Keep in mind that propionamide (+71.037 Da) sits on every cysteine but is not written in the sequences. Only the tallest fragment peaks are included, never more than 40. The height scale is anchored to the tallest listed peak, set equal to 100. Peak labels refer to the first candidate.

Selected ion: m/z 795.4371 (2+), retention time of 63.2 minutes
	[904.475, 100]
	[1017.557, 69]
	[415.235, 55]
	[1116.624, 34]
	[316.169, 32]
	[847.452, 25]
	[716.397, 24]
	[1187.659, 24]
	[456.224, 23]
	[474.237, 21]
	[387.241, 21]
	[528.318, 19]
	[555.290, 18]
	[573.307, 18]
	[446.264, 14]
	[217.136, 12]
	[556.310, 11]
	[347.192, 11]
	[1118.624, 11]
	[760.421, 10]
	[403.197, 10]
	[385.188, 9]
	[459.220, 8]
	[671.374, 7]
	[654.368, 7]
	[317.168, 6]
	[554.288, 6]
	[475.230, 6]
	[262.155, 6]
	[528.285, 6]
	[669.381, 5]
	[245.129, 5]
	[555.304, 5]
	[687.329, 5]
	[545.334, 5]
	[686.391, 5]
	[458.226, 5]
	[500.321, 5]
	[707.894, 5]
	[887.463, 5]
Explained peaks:
mz,ion
217.136,int(PF-CO)
245.129,int(PF)
316.169,int(APF)
347.192,y3
385.188,b4-H2O
403.197,b4
415.235,int(PFAV)
446.264,y4
456.224,b5-H2O
474.237,b5
528.318,int(PFAVI)
545.334,y5
555.290,b6-H2O
573.307,b6
686.391,b7
707.894,y14-NH3++
716.397,y14++
760.421,y7
847.452,y8
887.463,y9-NH3
904.475,y9
1017.557,y10
1116.624,y11
1187.659,y12
Candidate peptides:
1. SAPFAVIGSNTVVEAK (99%)
Elemental formula: C71H116N18O23 | Theoretical neutral mass: 1588.8461 Da | Mass error: +8.5 ppm | Matched intensity: 82% | Bond coverage: 10 of 15 | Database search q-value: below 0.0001 | Protein's organism: Homo sapiens | Peptide ends: one end was not made by the enzyme

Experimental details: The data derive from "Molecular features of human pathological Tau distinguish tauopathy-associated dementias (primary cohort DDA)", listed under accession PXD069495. Sample origin: Homo sapiens. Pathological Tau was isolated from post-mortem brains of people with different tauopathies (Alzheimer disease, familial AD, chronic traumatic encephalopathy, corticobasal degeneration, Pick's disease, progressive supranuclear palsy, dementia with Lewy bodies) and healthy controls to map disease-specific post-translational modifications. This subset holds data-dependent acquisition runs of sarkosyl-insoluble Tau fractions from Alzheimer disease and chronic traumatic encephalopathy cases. Sample conditions: material: cerebral cortex; clinical group: chronic traumatic encephalopathy; extract: sarkosyl-insoluble fraction. Proteins were proteolysed with trypsin. Instrument for these spectra: timsTOF Pro.